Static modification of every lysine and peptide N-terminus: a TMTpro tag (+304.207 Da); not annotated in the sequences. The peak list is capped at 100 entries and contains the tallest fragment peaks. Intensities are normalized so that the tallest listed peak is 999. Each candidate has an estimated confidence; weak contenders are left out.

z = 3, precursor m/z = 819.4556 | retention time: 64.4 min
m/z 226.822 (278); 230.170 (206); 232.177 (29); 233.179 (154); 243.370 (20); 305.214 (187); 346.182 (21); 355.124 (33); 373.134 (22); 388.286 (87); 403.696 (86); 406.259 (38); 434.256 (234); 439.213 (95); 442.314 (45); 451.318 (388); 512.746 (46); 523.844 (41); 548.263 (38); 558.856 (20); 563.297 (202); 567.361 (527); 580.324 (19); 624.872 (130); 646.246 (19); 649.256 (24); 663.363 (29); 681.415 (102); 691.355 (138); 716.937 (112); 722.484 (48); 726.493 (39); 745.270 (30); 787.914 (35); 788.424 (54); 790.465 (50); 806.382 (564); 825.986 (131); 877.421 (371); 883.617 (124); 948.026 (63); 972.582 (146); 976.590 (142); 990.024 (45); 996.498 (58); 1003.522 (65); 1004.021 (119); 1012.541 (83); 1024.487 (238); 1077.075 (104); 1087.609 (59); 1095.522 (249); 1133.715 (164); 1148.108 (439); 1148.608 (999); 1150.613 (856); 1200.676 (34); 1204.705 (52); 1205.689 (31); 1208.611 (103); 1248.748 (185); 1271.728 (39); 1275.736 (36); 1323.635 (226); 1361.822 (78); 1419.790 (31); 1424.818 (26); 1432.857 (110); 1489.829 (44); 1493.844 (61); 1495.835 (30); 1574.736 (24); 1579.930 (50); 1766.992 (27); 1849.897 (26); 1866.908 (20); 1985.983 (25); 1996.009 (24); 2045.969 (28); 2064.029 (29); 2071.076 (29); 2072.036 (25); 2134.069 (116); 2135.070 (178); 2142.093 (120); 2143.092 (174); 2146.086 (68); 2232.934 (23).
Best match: EEQDAFAIDSYKK
Match confidence: 0.99
Monoisotopic mass: 2455.3416 Da | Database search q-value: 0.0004 | Protein: Probable acetyl-CoA acetyltransferase (Bd2095, Q6MLB9) | Protein positions: 173-185 | Organism: Bdellovibrio bacteriovorus | Neutral mass: 2455.345 Da | Residues the ladder does not order: none
Fragment annotation: y1 451.318; y2 883.617; y2^2 442.314; y3^2 523.844; y4 1133.715; y4^2 567.361; y5 1248.748; y5^2 624.872; y6 1361.822; y6^2 681.415; y7 1432.857; y7^2 716.937; y8 1579.930; y8^2 790.465; y9^2 825.986; b1 434.256; b2 563.297; b3 691.355; b4 806.382; b5 877.421; b6 1024.487; b7 1095.522; b8 1208.611; b9 1323.635; b12^2 1003.522; a1 406.259; a3 663.363; a6 996.498; EQD-H2O internal 355.124; EQD internal 373.134; intact tag 305.214; b12^2 iso1 1004.021

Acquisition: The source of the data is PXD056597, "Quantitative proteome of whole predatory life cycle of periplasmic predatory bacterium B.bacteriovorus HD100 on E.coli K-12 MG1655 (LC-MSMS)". The sample comes from Bdellovibrio bacteriovorus HD100. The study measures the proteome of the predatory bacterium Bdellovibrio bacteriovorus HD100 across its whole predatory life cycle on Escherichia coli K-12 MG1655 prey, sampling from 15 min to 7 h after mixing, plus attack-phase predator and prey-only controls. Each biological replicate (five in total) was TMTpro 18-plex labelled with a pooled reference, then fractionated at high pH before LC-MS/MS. The sample: strain: HD100 and K-12 MG1655; material: cell pellet; genotype: wild type; medium: Ca/HEPES buffer. Protein digestion was performed with trypsin. The measurements were made on Orbitrap Fusion Lumos.